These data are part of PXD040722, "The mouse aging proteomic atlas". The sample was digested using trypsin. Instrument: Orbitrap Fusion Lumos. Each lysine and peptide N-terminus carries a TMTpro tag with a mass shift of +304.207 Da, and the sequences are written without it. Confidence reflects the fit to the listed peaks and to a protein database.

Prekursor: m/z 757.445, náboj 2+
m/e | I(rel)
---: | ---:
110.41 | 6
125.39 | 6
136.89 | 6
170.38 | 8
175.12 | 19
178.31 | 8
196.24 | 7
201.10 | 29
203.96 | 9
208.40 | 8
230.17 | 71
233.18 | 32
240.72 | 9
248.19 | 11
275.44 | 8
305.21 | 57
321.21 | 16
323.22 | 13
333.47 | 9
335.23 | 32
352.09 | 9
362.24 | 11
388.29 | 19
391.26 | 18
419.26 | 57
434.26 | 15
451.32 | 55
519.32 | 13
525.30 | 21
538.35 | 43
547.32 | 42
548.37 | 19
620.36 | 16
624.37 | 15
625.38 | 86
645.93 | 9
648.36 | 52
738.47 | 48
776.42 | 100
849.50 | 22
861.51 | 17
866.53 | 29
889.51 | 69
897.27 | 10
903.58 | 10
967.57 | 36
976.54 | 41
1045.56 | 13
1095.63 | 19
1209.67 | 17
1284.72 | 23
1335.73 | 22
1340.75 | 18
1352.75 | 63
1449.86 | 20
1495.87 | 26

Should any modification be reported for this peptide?
None.

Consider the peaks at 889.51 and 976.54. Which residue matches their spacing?
The spacing of 87.03 matches serine (S), whose residue mass is 87.03.

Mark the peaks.
  451.32 y1 +K
  538.35 y2 +S
  625.38 y3 +S
  738.47 y4 +L
  866.53 y5 +Q
  967.57 y6 +T
  1095.63 y7 +Q
  419.26 b1 +N
  547.32 b2 +Q
  648.36 b3 +T
  776.42 b4 +Q
  889.51 b5 +L
  976.54 b6 +S
  849.50 y5-NH3
  1045.56 b7-H2O
  391.26 a1
  519.32 a2
  620.36 a3
  861.51 a5
  305.21 tag ion

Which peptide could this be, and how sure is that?
NQTQLSSK
How sure: confident, 99%

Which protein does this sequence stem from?
Serine/threonine-protein kinase 10 (Stk10, O55098), residues 578 to 585.

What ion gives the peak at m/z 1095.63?
The ion observed at m/z 1095.63 is y7. It represents the last 7 residues (QTQLSSK), charge 1+.

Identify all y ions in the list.
y1, y2, y3, y4, y5, y6 and y7.